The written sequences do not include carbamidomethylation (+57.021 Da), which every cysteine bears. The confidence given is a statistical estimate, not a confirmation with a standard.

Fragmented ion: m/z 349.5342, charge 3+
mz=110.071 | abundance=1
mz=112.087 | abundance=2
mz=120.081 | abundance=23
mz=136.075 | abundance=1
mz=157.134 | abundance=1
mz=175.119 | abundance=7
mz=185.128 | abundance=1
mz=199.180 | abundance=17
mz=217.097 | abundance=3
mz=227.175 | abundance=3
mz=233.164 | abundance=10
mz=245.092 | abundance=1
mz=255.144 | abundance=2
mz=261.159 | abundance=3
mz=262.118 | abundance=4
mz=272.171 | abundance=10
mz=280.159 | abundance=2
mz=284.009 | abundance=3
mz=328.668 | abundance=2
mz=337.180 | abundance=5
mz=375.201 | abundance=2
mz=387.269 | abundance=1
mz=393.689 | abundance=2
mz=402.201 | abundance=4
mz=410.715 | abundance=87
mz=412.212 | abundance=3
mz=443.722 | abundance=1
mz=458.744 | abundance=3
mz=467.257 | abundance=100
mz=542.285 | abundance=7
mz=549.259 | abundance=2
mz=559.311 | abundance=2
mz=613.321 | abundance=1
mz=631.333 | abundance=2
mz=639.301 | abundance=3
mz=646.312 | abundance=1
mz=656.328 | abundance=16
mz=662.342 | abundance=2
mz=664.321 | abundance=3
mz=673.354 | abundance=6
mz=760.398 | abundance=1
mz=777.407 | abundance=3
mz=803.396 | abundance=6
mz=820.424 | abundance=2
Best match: ILFNMRPR
Assignment confidence: 99%
Chemical formula: C47H79N15O10S | Monoisotopic mass: 1045.5855 Da | Intensity explained: 90% | Backbone bonds with an ion: 6 of 7 | Source protein: Inositol 1,4,5-trisphosphate-gated calcium channel ITPR2 (ITPR2, Q14571) | Neutral mass: 1045.581 Da | Residues the ladder does not order: M5-R6
Peak annotations:
Imm-R-NH3 112.087
Imm-F 120.081
y1 175.119
a2 199.180
b2 227.175
LF-CO internal 233.164
y2-NH3 255.144
LF internal 261.159
FN internal 262.118
y2 272.171
y4++ 280.159
y5-NH3++ 328.668
y5++ 337.180
LFN internal 375.201
y6-NH3++ 402.201
y6++ 410.715
y7-NH3++ 458.744
y7++ 467.257
y4-NH3 542.285
FNMR internal 549.259
y4 559.311
y5-NH3 656.328
y5 673.354
y6-NH3 803.396
y6 820.424

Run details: Origin (species): Homo sapiens. Digest: trypsin. Fragmented by HCD.